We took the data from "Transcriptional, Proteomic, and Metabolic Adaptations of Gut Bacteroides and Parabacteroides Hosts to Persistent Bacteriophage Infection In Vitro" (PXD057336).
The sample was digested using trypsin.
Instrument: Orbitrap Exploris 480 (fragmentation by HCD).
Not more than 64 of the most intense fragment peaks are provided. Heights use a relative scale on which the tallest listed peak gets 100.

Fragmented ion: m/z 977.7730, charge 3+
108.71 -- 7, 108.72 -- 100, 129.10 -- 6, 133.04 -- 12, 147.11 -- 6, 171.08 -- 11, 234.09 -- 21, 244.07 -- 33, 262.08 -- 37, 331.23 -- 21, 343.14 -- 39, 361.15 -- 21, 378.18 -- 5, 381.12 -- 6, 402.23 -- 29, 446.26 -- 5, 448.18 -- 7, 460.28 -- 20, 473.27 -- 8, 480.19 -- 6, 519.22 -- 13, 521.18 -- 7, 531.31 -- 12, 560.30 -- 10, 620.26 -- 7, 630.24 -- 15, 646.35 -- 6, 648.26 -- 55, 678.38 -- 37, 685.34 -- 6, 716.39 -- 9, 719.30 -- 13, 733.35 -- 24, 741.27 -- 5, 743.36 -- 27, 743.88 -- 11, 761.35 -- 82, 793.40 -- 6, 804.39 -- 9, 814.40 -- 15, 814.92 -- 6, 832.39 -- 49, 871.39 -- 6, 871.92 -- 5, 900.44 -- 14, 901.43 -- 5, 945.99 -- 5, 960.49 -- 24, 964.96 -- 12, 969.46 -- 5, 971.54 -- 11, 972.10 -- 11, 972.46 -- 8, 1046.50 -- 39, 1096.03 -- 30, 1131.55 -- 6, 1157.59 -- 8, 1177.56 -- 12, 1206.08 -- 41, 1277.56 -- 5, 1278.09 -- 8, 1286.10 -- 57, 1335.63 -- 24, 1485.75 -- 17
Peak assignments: 129.10: y1-H2O | 133.04: a1 | 147.11: y1 | 234.09: a2 | 244.07: b2-H2O | 262.08: b2 | 343.14: b3-H2O | 361.15: b3 | 381.12: internal C(cam)GY | 402.23: y4 | 473.27: y5 | 480.19: internal VC(cam)GY | 521.18: b4 | 741.27: b6 | 871.92: y16++ | 900.44: y17++ | 964.96: y18++ | 971.54: y9 | 972.10: precursor-NH3+++ | 1046.50: y19++ | 1096.03: y20++ | 1131.55: y10 | 1177.56: y21++ | 1206.08: y22++ | 1277.56: y23-NH3++ | 1286.10: y23++ | 1335.63: y24++ | 1485.75: y13
Candidate: C(cam)TVC(cam)GYVYEGDAAPEKC(cam)PLC(cam)KAPASK (99%)
Modifications: carbamidomethylation on C1, carbamidomethylation on C4, carbamidomethylation on C17 and carbamidomethylation on C20 | Theoretical neutral mass: 2930.3071 Da | Precursor error: -3.4 ppm | Bonds covered: 15 of 25 | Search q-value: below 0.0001 | Stretches of unproven order: C1-T2, D11-A13, P14-K16, P18-K21, P23-S25